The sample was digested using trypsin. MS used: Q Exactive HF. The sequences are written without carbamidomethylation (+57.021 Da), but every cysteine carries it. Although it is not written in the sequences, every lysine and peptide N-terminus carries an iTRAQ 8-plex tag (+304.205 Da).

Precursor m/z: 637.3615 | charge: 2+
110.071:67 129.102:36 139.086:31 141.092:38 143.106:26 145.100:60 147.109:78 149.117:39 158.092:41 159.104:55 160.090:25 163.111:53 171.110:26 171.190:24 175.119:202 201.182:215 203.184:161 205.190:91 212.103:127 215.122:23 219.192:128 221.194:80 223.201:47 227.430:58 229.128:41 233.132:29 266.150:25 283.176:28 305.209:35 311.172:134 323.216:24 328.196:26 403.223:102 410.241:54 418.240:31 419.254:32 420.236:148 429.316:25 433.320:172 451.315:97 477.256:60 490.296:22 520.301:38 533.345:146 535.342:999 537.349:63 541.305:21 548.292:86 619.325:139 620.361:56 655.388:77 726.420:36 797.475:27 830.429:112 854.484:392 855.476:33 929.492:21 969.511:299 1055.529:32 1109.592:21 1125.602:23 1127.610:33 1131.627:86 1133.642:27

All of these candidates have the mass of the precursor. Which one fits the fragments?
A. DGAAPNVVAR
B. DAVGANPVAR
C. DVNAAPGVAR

A, i.e. DGAAPNVVAR. The counts of b and y ions that match are 12 for A, 4 for B and 4 for C.

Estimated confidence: 99%
Peaks accounted for:
- 175.119: y1
- 655.388: y6
- 328.196: y6++
- 726.420: y7
- 797.475: y8
- 854.484: y9
- 420.236: b1
- 477.256: b2
- 548.292: b3
- 619.325: b4
- 830.429: b6
- 929.492: b7
- 158.092: y1-NH3
- 229.128: y2-NH3
- 541.305: y5-NH3
- 520.301: a3
- 311.172: int(PNV)
- 410.241: int(PNVV)
- 305.209: whole tag